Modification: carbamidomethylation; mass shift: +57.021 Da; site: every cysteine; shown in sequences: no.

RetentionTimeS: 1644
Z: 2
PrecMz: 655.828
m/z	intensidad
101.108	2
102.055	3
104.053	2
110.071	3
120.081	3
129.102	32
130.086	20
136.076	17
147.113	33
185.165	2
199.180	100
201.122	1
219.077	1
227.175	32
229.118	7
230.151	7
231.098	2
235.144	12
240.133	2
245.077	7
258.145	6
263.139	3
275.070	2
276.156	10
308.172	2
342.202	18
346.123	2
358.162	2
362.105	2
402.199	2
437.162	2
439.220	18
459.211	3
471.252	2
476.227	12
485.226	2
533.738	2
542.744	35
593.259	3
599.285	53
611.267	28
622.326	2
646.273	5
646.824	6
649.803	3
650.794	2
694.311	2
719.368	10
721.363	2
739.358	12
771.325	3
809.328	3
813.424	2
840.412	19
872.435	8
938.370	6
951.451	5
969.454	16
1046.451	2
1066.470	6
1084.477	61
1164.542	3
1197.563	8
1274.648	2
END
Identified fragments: 147.11 y(1) +K; 276.16 y(2) +E; 439.22 y(3) +Y; 611.27 y(5) +GD; 739.36 y(6) +K; 840.41 y(7) +T; 969.45 y(8) +E; 485.23 y(8)^2; 1084.48 y(9) +D; 542.74 y(9)^2; 1197.56 y(10) +L; 599.29 y(10)^2; 227.18 b(2) +IL; 342.20 b(3) +D; 872.44 b(8); 1164.54 b(10) +YE; 129.10 y(1)-18; 130.09 y(1)-17; 258.15 y(2)-18; 593.26 y(5)-18; 951.45 y(8)-18; 476.23 y(8)-18^2; 1066.47 y(9)-18; 533.74 y(9)-18^2; 199.18 a(2); 646.82 parent-18^2; 201.12 internal LD-28; 229.12 internal LD; 230.15 internal TK; 231.10 internal ET; 245.08 internal DE; 346.12 internal DET; 358.16 internal LDE; 402.20 internal TKGD; 459.21 internal LDET; 101.11 K immonium; 102.06 E immonium; 136.08 Y immonium
Best candidate: ILDETKGDYEK (very high, 99%)
Elemental formula: C57H91N13O22
Theoretical neutral mass: 1309.6402 Da
Share of listed intensity explained: 88%
Bonds covered: 9 of 10
From protein: Annexin A1 (ANXA1, P04083)
Protein positions: 327-337
Species: Homo sapiens
Residues the ladder does not order: G7-D8

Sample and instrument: The sample was taken from Homo sapiens. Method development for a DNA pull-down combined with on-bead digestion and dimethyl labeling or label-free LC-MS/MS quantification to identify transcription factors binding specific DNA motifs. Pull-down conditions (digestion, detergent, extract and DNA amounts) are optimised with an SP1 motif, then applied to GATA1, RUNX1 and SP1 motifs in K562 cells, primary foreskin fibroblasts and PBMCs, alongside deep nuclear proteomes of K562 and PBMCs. Experimental condition: material: peripheral blood mononuclear cell nuclear extract; treatment: none (nuclear proteome); extract: nuclear extract, FASP digest; method: label-free, SAX fractionation; fraction: SAX pH 6. Fragmentation: HCD.